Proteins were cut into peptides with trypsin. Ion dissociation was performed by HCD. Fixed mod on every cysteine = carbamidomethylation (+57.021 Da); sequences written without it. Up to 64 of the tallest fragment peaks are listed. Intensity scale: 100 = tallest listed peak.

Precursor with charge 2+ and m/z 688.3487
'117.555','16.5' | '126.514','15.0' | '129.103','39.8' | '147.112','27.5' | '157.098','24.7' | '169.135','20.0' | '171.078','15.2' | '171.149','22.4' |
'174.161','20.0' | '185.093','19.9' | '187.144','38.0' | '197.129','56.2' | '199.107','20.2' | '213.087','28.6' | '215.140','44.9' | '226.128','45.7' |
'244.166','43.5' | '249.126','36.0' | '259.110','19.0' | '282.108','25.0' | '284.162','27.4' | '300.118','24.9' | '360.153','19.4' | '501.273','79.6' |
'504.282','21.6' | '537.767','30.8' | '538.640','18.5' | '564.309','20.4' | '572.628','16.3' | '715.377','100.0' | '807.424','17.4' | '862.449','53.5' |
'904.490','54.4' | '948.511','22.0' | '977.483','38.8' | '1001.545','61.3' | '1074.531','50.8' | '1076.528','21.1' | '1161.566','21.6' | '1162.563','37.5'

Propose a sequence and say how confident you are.
ITSPDFPNPYPK
Confidence in the match: almost certain

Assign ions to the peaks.
147.112,y_1
244.166,y_2
504.282,y_4
715.377,y_6
862.449,y_7
977.483,y_8
1074.531,y_9
537.767,y_9++
1161.566,y_10
215.140,b_2
129.103,y_1-H2O
197.129,b_2-H2O
284.162,b_3-H2O
187.144,a_2
157.098,SP-CO internal
185.093,SP internal
213.087,PD internal
282.108,SPD-H2O internal
300.118,SPD internal
360.153,PDF internal

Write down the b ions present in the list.
b2.

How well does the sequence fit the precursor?
Against the calculated m/z of 688.3483, the error is +0.6 ppm.